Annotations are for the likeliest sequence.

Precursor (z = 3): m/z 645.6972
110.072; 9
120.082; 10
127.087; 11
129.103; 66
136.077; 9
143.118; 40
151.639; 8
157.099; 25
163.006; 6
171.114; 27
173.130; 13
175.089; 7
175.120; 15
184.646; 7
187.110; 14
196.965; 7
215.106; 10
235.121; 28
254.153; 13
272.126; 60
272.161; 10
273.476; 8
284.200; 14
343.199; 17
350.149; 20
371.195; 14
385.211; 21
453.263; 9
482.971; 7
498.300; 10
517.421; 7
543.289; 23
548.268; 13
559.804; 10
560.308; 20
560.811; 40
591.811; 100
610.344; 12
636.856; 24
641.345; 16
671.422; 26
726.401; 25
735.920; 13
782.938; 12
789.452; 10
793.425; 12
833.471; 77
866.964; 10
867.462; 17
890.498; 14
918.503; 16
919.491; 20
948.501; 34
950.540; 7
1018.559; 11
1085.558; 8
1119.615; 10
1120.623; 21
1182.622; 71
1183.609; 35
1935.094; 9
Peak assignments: [(175.12, "y1 +R"), (833.47, "y7"), (948.50, "y8 +D"), (1085.56, "y9 +H"), (543.29, "y9^2"), (1182.62, "y10 +P"), (591.81, "y10^2"), (641.35, "y11^2 +V"), (726.40, "y13^2 +GI"), (782.94, "y14^2 +L"), (157.10, "b2 +GV"), (272.13, "b3 +D"), (371.20, "b4 +V"), (129.10, "a2"), (343.20, "a4"), (143.12, "int(LG-CO)"), (171.11, "int(LG)"), (187.11, "int(VD-CO)"), (215.11, "int(VD)"), (235.12, "int(PH)"), (284.20, "int(LGI)"), (350.15, "int(PHD)"), (385.21, "int(DVLG)"), (110.07, "Imm-H"), (120.08, "Imm-F")]
Rank 1: GVDVLGIVPHDPIMFAVR
Est. probability: 90%
Runners-up: n/a
Mods: none; Formula: C89H143N23O23S; Monoisotopic mass: 1934.0448 Da; Bond coverage: 10 of 17; Precursor neutral mass: 1934.070 Da; Order not shown by the fragments: G1-V2, G6-I7, P12-V17

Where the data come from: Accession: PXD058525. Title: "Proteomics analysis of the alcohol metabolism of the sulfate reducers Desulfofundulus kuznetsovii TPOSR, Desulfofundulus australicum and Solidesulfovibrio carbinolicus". Conditions of this sample: material: cells; genotype: wild type; treatment: electron donor: ethanol; dose: 20 mM; medium: sulfate basal medium with cobalt and vitamin B12; time: mid-exponential phase. For digestion, trypsin was used. Fragment spectra were generated by HCD and measured on Orbitrap Exploris 480.